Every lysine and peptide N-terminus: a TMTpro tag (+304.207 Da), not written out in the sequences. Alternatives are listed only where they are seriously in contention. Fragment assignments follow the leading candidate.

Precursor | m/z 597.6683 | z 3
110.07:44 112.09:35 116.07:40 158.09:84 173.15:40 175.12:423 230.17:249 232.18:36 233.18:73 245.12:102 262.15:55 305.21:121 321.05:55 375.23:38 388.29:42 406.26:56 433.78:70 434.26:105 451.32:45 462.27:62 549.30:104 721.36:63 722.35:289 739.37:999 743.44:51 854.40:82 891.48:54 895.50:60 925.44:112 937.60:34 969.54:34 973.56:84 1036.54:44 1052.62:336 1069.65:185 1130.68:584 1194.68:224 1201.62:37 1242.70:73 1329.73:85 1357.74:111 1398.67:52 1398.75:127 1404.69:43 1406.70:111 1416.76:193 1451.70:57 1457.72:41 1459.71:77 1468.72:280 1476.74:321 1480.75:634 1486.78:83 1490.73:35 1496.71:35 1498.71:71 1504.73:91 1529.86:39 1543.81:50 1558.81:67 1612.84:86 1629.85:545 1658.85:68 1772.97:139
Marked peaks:
m/z 175.12: y1 +R
m/z 262.15: y2 +S
m/z 375.23: y3 +L
m/z 462.27: y4 +S
m/z 549.30: y5 +S
m/z 739.37: y6 +W[Trp->Kynurenin]
m/z 854.40: y7 +D
m/z 925.44: y8 +A
m/z 1357.74: y9 +K
m/z 434.26: b1 +E
m/z 433.78: b2^2+ +K
m/z 937.60: b3 +A
m/z 1052.62: b4 +D
m/z 1242.70: b5 +W[Trp->Kynurenin]
m/z 1329.73: b6 +S
m/z 1416.76: b7 +S
m/z 158.09: y1-NH3
m/z 245.12: y2-NH3
m/z 721.36: y6-H2O
m/z 722.35: y6-NH3
m/z 1398.75: b7-H2O
m/z 406.26: a1
m/z 112.09: R-NH3 immonium
m/z 305.21: intact tag
Suggested sequence: EKADW[Trp->Kynurenin]SSLSR [90%]
Mods: oxidation to kynurenine on W5; Chemical formula: C65[13C]14H129N17[15N]4O25; Theoretical neutral mass: 1789.9820 Da; Share of listed intensity explained: 43%; Backbone bonds with an ion: 9 of 9; From protein: Cytochrome c oxidase subunit 4 isoform 1, mitochondrial (Cox4i1, P19783); Precursor neutral mass: 1789.983 Da

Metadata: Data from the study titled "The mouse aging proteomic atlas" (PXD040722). The sample was sourced from Mus musculus. Conditions of this sample: strain: C57BL/6J; genotype: wild type; mixed in run: ages 6, 15, 24 and 30 months. Protease for the digest: trypsin. The experiment used Orbitrap Fusion Lumos as its mass spectrometer.